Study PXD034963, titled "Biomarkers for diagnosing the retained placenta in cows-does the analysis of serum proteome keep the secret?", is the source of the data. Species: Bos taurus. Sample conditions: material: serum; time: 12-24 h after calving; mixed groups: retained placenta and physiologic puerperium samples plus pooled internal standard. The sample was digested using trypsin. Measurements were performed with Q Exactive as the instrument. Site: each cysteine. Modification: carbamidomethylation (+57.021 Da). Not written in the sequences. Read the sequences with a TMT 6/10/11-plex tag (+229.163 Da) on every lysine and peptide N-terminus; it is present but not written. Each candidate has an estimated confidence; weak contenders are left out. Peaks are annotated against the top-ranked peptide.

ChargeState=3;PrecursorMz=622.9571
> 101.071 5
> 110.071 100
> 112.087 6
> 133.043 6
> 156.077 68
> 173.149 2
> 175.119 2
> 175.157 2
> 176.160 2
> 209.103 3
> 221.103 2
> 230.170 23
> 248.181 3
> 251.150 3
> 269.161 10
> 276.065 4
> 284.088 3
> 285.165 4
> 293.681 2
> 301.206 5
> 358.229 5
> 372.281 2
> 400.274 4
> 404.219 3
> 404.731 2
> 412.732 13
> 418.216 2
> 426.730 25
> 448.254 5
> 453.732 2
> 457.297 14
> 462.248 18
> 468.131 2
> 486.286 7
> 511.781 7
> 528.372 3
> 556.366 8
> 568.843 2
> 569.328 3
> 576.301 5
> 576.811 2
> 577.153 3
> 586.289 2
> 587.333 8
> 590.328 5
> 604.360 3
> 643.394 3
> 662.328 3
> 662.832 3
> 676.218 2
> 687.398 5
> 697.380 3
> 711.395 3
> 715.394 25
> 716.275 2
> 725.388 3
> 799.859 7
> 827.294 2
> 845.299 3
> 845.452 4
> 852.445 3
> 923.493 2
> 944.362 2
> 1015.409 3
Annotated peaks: 156.077 (y1), 269.161 (y2), 716.275 (y6), 845.299 (y7), 944.362 (y8), 1015.409 (y9), 358.229 (b1), 486.286 (b2), 587.333 (b3), 715.394 (b4), 852.445 (b5), 426.730 (b5^2), 923.493 (b6), 462.248 (b6^2), 511.781 (b7^2), 576.301 (b8^2), 662.328 (b10^2), 799.859 (b12^2), 251.150 (y2-H2O), 827.294 (y7-H2O), 569.328 (b3-H2O), 697.380 (b4-H2O), 418.216 (b5-NH3^2), 453.732 (b6-NH3^2), 687.398 (a4), 209.103 (int HA), 276.065 (int DC), 101.071 (immonium Q), 110.071 (immonium H), 133.043 (immonium C(cam)), 230.170 (tag ion), 662.832 (b10^2+i)
Potential peptides:
- QQTQHAVEGDCDIH, secure, 99%
PTMs: only the fixed ones | Calculated monoisotopic mass: 1865.8529 Da | Precursor mass error: -1.8 ppm | Backbone bonds with an ion: 11 of 13 | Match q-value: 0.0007 | From protein: Alpha-2-HS-glycoprotein (AHSG, P12763) | Organism: Bos taurus | Neutral mass: 1865.849 Da | Termini: one end was not made by the enzyme